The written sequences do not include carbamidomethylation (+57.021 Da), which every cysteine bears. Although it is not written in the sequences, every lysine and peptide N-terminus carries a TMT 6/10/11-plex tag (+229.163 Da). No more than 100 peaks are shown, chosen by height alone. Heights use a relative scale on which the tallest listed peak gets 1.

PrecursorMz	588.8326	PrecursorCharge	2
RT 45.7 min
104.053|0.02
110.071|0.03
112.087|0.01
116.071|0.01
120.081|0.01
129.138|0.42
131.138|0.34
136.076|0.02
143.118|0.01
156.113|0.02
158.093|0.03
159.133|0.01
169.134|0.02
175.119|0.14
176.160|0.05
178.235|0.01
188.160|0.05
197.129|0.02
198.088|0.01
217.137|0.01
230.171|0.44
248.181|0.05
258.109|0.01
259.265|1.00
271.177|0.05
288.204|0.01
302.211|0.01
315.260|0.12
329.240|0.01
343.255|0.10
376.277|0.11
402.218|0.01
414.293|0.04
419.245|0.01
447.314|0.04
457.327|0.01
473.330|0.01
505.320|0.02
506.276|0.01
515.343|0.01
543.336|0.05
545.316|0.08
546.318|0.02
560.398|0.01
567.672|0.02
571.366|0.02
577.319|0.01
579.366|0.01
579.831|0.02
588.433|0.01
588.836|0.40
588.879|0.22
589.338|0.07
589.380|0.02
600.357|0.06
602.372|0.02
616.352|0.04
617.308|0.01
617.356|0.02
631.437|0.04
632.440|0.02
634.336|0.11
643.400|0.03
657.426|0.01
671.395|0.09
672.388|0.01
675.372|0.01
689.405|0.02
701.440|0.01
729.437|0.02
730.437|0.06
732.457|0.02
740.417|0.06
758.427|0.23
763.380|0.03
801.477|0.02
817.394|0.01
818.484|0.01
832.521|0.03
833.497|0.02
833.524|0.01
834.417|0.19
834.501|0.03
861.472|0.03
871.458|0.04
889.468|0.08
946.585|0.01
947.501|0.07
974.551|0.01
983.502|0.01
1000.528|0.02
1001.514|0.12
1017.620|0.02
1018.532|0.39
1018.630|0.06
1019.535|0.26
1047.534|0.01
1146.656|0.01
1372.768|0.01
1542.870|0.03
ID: IAEGASMLR (99%)
Precursor mass error: -2.5 ppm; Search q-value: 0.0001; From protein: Pyridoxal 5'-phosphate synthase subunit PdxS (pdxS, P37527); Position in protein: 139-147; Protein's organism: Bacillus subtilis; Precursor neutral mass: 1175.651 Da
Fragment annotation: 175.12 = y1 | 288.20 = y2 | 419.25 = y3 | 506.28 = y4 | 577.32 = y5 | 634.34 = y6 | 763.38 = y7 | 834.42 = y8 | 343.26 = b1 | 414.29 = b2 | 543.34 = b3 | 600.36 = b4 | 671.40 = b5 | 758.43 = b6 | 889.47 = b7 | 158.09 = y1-NH3 | 271.18 = y2-NH3 | 402.22 = y3-NH3 | 617.31 = y6-NH3 | 817.39 = y8-NH3 | 740.42 = b6-H2O | 871.46 = b7-H2O | 315.26 = a1 | 515.34 = a3 | 643.40 = a5 | 730.44 = a6 | 861.47 = a7 | 579.83 = prec-H2O²⁺ | 588.84 = prec²⁺ | 258.11 = internal AEG | 104.05 = imm. M | 112.09 = imm. R-NH3 | 230.17 = whole tag | 129.14 = tag reporter | 131.14 = tag reporter | 589.34 = prec²⁺ 13C
Probable second peptide in the scan: LSDAIAK (2+, m/z 588.37): 376.28 = y1 | 447.31 = y2 | 545.32 = b3 | 560.40 = y3 | 616.35 = b4 | 631.44 = y4 | 729.44 = b5 | 833.50 = y6

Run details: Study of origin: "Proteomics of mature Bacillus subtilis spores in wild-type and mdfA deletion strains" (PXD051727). This sample is of Bacillus subtilis PY79 origin. Recorded for this sample: strain: PY79; material: mature spores; extract: high pH reversed-phase peptide fraction; fraction: 4. Digested with trypsin. Spectra were acquired on Orbitrap Fusion.